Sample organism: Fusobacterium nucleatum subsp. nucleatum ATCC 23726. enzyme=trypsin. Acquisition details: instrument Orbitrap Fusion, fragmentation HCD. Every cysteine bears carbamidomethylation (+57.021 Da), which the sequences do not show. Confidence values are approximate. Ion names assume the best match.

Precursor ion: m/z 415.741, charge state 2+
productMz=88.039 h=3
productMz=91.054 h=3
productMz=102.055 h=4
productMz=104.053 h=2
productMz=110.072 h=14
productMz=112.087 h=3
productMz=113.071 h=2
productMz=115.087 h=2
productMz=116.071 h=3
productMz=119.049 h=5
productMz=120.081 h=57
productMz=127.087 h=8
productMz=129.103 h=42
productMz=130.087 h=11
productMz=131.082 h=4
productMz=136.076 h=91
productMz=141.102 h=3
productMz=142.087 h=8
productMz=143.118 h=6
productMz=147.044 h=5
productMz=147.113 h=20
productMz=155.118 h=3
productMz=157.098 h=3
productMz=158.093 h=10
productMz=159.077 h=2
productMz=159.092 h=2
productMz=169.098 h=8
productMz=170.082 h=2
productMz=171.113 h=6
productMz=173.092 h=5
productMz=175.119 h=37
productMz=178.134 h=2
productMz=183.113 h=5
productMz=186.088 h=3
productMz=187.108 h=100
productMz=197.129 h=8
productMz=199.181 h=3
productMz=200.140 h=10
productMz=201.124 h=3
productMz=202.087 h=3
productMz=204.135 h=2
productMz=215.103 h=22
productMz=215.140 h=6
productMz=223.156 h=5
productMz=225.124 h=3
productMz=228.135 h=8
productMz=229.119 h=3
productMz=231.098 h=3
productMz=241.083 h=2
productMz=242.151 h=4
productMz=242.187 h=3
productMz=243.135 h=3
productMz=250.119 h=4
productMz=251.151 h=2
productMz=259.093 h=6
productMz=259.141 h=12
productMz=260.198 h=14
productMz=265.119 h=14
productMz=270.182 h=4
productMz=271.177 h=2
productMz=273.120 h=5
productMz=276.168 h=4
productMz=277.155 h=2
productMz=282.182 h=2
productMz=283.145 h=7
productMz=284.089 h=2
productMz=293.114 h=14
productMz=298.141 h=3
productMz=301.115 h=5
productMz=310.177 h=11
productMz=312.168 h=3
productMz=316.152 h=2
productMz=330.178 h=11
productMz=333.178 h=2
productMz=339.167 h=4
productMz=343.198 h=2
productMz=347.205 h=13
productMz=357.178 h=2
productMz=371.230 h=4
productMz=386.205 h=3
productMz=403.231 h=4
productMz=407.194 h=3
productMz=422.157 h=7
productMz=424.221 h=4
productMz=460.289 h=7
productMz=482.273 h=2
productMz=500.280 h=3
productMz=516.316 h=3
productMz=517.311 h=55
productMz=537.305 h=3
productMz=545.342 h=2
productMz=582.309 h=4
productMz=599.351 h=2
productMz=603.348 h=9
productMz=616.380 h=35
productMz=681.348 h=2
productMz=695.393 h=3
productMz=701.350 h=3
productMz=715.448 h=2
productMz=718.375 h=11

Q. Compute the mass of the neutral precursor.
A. Neutral mass = 2 × (m/z − 1.00728) = 829.467 Da.

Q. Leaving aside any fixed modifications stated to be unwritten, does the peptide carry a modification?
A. Nope.

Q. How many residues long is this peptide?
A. Residue count: 8.

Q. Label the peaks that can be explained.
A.
88.04	a1
112.09	R-NH3 immonium
158.09	y1-NH3
175.12	y1
187.11	a2
215.10	b2
242.15	internal GIA
259.14	y2-NH3
270.18	internal VGI
276.17	y2
330.18	y3-NH3
343.20	internal GIAT
347.21	y3
460.29	y4
500.28	y5-NH3
517.31	y5
537.31	b6-H2O
599.35	y6-NH3
616.38	y6
715.45	y7

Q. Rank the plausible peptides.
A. DVVGIATR 99%

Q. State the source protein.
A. Signal recognition particle protein (ffh, D5RDD1), residues 166 to 173.

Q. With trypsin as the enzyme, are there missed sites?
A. Zero.

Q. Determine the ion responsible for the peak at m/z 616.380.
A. The m/z 616.380 peak is y6, meaning the last 6 residues (VGIATR), charge 1+.

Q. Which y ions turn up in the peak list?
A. y1, y2, y3, y4, y5, y6 and y7.